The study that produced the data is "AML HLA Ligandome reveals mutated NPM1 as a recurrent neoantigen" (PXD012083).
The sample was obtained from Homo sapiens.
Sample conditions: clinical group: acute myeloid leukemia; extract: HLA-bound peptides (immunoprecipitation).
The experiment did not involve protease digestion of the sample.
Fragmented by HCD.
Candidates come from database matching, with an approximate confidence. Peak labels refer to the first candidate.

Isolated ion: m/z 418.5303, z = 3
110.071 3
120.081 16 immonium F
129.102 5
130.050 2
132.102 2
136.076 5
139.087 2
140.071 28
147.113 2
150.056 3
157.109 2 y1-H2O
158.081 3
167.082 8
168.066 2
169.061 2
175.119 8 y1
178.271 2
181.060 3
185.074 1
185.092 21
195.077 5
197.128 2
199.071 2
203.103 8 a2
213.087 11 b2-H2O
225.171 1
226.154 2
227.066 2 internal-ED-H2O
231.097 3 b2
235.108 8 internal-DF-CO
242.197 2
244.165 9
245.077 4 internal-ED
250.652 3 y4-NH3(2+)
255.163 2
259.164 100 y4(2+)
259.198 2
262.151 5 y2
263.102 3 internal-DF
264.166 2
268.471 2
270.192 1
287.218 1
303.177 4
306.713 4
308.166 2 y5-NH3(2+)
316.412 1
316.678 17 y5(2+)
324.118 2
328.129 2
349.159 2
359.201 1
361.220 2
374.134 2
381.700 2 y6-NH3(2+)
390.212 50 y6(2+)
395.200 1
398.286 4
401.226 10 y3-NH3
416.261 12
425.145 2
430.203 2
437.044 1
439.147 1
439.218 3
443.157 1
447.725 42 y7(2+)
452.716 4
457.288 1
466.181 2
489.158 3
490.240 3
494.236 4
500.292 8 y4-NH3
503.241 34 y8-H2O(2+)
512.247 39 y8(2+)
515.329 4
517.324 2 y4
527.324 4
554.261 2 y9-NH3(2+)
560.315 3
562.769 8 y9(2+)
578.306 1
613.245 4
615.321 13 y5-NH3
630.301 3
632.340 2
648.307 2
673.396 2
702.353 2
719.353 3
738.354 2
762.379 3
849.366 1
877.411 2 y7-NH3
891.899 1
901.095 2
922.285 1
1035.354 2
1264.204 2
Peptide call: ETEDFDVRSR
Assignment confidence: 99%
Competing matches: none
Intensity explained: 63%; Cleavages seen: 8 of 9; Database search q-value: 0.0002; Species: Homo sapiens; Neutral mass: 1252.569 Da; Stretches of unproven order: V7-R8